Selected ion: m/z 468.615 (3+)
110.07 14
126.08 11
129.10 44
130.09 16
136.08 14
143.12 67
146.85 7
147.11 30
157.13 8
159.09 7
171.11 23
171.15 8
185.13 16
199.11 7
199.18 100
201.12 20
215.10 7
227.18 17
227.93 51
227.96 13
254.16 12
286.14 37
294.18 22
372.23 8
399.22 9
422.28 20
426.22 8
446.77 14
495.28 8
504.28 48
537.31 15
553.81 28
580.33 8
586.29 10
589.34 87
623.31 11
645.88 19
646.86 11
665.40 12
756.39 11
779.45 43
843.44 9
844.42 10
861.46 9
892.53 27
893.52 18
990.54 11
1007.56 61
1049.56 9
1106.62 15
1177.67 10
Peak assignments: 147.11 [y(1) +K], 294.18 [y(2) +F], 422.28 [y(3) +K], 537.31 [y(4) +D], 665.40 [y(5) +K], 779.45 [y(6) +N], 892.53 [y(7) +I], 446.77 [y(7)^2], 1007.56 [y(8) +D], 504.28 [y(8)^2], 1106.62 [y(9) +V], 553.81 [y(9)^2], 1177.67 [y(10) +A], 589.34 [y(10)^2], 645.88 [y(11)^2 +I], 227.18 [b(2) +II], 129.10 [y(1)-H2O], 130.09 [y(1)-NH3], 990.54 [y(8)-NH3], 495.28 [y(8)-H2O^2], 580.33 [y(10)-H2O^2], 199.18 [a(2)], 143.12 [AV-CO internal], 157.13 [IA-CO internal], 171.11 [AV internal], 185.13 [IA internal], 215.10 [VD internal], 286.14 [AVD internal], 372.23 [KDK internal]
Shortlist:
* IIAVDINKDKFK (confidence 99%)
Molecular formula: C65H110N16O18 | Protein: Alcohol dehydrogenase 1 (GW7_08459, G5AVQ9) | Protein's organism: Heterocephalus glaber | Precursor neutral mass: 1402.823 Da | Order not fixed by the main ion series: none

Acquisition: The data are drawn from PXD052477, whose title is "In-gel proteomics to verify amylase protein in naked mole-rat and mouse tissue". The study covers Mus musculus and Heterocephalus glaber. Sample details: extract: in-gel tryptic digest. Proteins were subjected to digestion with trypsin. Instrument used: Orbitrap Exploris 480. Fragmentation used: HCD.